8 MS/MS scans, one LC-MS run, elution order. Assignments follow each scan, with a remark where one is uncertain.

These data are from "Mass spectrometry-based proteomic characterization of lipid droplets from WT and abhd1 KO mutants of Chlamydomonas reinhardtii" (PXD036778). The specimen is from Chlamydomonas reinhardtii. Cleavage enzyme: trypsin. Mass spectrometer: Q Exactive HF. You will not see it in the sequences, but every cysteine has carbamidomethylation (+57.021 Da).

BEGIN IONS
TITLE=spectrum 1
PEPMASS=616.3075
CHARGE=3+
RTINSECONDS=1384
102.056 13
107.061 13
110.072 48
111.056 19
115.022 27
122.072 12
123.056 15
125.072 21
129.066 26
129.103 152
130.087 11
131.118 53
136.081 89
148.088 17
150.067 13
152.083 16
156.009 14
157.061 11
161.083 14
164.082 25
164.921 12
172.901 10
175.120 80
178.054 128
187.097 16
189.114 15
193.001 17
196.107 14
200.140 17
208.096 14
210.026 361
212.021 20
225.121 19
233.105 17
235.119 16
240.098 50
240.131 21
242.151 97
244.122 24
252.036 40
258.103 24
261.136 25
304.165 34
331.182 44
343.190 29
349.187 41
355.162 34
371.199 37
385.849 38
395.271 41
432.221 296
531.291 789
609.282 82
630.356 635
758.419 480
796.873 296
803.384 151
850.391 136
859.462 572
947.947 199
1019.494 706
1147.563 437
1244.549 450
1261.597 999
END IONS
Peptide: no reliable match
Neutral mass: 1845.901 Da

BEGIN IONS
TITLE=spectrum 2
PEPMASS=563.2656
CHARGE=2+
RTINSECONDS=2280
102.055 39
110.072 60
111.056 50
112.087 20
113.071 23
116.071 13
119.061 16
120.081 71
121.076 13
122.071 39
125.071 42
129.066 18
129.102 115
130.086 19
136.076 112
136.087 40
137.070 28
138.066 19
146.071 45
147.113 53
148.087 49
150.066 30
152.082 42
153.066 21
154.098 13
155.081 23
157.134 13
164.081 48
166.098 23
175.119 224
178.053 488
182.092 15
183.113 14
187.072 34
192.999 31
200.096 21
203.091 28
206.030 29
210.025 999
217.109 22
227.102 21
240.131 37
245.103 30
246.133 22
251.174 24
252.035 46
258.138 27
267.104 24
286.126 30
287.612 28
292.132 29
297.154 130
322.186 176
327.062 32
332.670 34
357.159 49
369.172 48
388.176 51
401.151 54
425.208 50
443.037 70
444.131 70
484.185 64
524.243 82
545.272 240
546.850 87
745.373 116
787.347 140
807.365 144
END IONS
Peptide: none found
Neutral mass: 1124.517 Da

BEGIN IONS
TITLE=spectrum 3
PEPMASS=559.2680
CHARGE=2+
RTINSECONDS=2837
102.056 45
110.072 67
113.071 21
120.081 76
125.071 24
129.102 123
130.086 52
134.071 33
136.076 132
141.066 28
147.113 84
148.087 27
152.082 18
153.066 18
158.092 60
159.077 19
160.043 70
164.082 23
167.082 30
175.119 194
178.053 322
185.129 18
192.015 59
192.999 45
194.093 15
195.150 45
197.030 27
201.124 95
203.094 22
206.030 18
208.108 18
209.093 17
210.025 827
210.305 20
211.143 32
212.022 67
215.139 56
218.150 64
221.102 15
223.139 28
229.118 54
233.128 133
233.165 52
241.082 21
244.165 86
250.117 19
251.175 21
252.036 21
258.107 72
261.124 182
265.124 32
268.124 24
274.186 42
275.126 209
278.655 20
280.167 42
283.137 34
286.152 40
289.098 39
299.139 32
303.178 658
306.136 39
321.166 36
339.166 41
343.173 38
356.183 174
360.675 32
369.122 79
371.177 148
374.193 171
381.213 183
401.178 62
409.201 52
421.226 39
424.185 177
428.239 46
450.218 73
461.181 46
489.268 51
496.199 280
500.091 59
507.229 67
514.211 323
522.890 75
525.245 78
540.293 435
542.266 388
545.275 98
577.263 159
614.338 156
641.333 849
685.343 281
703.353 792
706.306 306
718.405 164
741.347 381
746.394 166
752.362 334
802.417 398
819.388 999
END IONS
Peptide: unidentified
Neutral mass: 1116.521 Da

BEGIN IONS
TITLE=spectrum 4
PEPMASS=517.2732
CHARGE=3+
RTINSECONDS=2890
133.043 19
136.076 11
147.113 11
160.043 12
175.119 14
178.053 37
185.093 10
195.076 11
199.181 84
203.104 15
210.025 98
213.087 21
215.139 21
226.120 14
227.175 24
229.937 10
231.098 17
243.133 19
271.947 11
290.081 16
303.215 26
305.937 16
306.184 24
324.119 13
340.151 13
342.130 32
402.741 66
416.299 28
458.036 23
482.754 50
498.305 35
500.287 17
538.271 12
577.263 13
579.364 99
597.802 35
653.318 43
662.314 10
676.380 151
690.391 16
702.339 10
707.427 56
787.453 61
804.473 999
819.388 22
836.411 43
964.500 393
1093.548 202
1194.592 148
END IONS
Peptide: not identified
Neutral mass: 1548.798 Da

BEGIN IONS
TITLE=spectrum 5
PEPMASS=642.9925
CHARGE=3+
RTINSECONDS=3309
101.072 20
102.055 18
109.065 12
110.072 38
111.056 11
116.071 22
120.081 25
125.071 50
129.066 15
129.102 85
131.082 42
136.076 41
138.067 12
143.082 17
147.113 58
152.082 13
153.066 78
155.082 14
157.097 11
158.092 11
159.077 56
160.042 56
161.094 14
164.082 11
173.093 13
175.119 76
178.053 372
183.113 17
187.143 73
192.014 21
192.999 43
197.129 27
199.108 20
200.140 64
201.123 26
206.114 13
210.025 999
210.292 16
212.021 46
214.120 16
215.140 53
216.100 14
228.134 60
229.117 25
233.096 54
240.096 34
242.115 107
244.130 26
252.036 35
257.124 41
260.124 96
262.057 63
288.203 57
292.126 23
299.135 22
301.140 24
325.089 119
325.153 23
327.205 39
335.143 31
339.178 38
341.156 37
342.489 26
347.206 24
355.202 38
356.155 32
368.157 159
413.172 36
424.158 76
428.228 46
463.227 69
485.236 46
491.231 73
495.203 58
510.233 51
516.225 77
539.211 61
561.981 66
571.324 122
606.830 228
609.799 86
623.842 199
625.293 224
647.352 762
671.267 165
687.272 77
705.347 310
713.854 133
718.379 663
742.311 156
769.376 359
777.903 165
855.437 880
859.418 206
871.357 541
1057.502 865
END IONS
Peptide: unassigned
Neutral mass: 1925.956 Da

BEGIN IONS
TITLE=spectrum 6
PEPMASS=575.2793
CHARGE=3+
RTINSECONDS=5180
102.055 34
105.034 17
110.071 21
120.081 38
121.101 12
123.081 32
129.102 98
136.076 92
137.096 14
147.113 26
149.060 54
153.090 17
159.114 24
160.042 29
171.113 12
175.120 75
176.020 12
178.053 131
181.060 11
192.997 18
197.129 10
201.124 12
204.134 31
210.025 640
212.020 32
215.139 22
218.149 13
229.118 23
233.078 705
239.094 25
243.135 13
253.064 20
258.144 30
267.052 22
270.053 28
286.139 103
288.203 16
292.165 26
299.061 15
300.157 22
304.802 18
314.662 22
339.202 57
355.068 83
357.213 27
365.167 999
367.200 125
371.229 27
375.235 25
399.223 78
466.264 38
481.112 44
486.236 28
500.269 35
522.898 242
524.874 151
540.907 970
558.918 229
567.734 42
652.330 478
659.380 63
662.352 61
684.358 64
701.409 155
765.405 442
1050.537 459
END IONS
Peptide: no peptide assigned
Neutral mass: 1722.816 Da

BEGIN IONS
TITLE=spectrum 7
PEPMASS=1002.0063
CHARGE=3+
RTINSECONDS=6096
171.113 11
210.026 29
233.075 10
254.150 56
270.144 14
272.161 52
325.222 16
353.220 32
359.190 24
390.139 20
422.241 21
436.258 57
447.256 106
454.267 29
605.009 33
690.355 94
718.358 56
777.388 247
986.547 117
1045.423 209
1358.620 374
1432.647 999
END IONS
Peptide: no peptide assigned
Neutral mass: 3002.997 Da

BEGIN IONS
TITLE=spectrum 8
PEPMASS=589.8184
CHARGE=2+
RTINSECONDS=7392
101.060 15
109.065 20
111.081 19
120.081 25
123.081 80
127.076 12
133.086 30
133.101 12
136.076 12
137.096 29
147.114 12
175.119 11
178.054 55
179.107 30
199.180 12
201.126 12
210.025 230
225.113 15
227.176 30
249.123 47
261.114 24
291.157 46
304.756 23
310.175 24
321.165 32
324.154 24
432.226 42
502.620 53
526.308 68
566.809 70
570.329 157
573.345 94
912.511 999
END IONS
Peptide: no reliable match
Neutral mass: 1177.622 Da